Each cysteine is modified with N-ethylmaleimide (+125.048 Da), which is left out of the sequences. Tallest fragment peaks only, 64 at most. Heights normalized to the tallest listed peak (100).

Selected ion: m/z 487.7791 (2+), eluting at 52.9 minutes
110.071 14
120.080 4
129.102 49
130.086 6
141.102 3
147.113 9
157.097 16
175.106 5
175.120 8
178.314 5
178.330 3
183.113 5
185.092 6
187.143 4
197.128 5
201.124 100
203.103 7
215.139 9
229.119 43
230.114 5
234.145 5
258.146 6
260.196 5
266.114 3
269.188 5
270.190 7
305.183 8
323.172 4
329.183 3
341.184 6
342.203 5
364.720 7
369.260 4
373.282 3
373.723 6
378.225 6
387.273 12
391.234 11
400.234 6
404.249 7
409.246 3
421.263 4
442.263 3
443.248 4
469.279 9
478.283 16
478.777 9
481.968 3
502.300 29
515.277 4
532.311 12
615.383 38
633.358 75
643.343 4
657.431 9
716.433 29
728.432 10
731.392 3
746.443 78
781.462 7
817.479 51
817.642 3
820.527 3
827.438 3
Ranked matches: {"DLLTQVASK": 0.99}
PTMs: none
Monoisotopic mass: 973.5444 Da
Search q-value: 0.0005
Neutral mass: 973.544 Da
Fragment matches:
y1 147.11
y2 234.15
y3 305.18
y4 404.25
y5 532.31
y6 633.36
y7 746.44
y7++ 373.72
b2 229.12
b3 342.20
b4 443.25
y1-H2O 129.10
y1-NH3 130.09
y5-NH3 515.28
y5-NH3++ 258.15
y7-H2O 728.43
y7-H2O++ 364.72
y8-H2O++ 421.26
a2 201.12
prec-H2O++ 478.78
internal LT-CO 187.14
internal LT-H2O 197.13
internal LT 215.14
internal TQ 230.11
internal TQV 329.18
internal LTQV 442.26

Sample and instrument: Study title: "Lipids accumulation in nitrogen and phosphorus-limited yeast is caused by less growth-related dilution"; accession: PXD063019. The study covers Yarrowia lipolytica and Rhodotorula toruloides. Sample conditions: strain: IFO0880; material: cells; method: label-free data-dependent acquisition, Orbitrap Fusion Lumos. The protease used was trypsin. Tandem mass spectra were obtained by HCD.